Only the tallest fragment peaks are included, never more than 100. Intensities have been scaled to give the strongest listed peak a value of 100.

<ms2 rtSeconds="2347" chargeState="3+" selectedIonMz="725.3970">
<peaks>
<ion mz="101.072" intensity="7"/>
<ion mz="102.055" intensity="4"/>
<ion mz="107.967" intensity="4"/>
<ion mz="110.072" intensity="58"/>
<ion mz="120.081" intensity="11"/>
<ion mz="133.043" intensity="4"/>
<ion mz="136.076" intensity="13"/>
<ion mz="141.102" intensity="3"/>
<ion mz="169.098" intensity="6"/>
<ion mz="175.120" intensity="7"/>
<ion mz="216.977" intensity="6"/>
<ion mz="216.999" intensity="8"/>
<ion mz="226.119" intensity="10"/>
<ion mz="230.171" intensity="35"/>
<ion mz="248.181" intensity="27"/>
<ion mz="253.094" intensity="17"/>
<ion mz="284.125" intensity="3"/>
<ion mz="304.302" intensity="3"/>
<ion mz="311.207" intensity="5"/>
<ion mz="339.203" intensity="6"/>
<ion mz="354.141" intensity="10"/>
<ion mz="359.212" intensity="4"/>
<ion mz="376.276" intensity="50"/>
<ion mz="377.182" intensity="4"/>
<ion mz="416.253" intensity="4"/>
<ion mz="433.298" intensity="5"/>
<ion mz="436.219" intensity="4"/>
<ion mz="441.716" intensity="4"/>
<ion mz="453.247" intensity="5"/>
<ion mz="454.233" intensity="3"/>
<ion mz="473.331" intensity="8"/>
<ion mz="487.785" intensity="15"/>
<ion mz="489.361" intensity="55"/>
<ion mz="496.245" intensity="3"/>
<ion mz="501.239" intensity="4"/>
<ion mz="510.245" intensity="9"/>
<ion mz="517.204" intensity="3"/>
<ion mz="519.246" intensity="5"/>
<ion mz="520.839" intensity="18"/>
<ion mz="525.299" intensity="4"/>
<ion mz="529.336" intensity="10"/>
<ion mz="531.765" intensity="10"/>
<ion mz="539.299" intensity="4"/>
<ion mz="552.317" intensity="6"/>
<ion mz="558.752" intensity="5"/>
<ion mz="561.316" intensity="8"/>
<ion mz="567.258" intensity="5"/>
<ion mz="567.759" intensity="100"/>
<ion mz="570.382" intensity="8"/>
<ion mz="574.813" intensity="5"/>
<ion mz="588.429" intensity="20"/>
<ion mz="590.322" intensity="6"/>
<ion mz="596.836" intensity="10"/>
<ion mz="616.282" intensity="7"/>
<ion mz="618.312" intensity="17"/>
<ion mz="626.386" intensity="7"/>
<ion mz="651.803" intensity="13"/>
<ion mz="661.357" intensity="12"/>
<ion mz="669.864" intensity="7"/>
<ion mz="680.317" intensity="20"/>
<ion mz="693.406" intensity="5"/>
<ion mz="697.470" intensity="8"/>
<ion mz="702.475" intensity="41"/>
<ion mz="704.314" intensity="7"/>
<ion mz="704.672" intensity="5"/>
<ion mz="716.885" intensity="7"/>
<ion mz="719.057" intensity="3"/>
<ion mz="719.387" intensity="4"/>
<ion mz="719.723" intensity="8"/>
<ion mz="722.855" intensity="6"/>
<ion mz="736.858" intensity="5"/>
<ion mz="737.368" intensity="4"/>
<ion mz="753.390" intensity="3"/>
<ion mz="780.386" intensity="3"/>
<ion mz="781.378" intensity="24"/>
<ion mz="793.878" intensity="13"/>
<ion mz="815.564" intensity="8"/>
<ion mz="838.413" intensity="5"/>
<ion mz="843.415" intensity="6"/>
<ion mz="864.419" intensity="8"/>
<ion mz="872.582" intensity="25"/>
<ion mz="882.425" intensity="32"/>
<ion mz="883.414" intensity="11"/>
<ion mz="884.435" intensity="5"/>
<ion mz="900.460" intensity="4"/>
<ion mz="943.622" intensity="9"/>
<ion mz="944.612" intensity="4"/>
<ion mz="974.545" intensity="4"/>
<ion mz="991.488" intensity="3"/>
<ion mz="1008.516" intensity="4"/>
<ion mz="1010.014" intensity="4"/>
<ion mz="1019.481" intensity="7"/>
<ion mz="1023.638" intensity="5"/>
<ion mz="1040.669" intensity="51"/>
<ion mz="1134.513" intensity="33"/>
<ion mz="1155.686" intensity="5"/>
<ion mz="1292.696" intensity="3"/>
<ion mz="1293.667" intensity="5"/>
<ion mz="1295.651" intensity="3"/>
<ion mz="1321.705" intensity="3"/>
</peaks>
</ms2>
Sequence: [TMT6plex]-EC[Carbamidomethyl]VYTHDPAGLNVLK[TMT6plex]
How sure: very strong
Calculated monoisotopic mass: 2173.1607 Da; Precursor error: +3.9 ppm; Matched intensity: 71%; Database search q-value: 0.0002; Residues whose order the peaks leave open: none
Labelled peaks: E immonium at 102.06 | H immonium at 110.07 | C(cam) immonium at 133.04 | Y immonium at 136.08 | int. PA-28 at 141.10 | int. PA at 169.10 | int. PAG at 226.12 | whole tag at 230.17 | int. HD at 253.09 | int. DPA at 284.13 | int. PAGL at 339.20 | int. THD at 354.14 | b1 at 359.21 | y1 at 376.28 | int. PAGLN at 453.25 | y2 at 489.36 | b2-18 at 501.24 | b6(2+) at 510.25 | int. YTHD at 517.20 | b2 at 519.25 | y8(2+) at 520.84 | int. PAGLNV at 552.32 | b7-18(2+) at 558.75 | b7(2+) at 567.76 | y3 at 588.43 | a3 at 590.32 | b8(2+) at 616.28 | b3 at 618.31 | b9(2+) at 651.80 | b10(2+) at 680.32 | y4 at 702.48 | precursor-18(3+) at 719.39 | precursor-17(3+) at 719.72 | b11(2+) at 736.86 | b4 at 781.38 | b12(2+) at 793.88 | y5 at 815.56 | b13(2+) at 843.42 | b5-18 at 864.42 | y6 at 872.58 | b5 at 882.43 | y7 at 943.62 | a6 at 991.49 | b6 at 1019.48 | y8-17 at 1023.64 | y8 at 1040.67 | b7 at 1134.51 | y9 at 1155.69

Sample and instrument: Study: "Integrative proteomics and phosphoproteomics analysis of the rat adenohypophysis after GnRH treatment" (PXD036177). Sampled organism(s): Rattus norvegicus. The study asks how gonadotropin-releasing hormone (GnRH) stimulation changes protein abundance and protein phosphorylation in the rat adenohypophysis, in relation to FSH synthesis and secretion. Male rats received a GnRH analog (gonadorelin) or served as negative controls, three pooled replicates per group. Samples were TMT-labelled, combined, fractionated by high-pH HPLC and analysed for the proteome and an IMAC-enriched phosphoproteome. Conditions of this sample: material: adenohypophysis; multiplexed conditions: negative control and GnRH (gonadorelin) treated. Protease used: trypsin. Tandem mass spectra were obtained on Q Exactive HF by means of HCD fragmentation.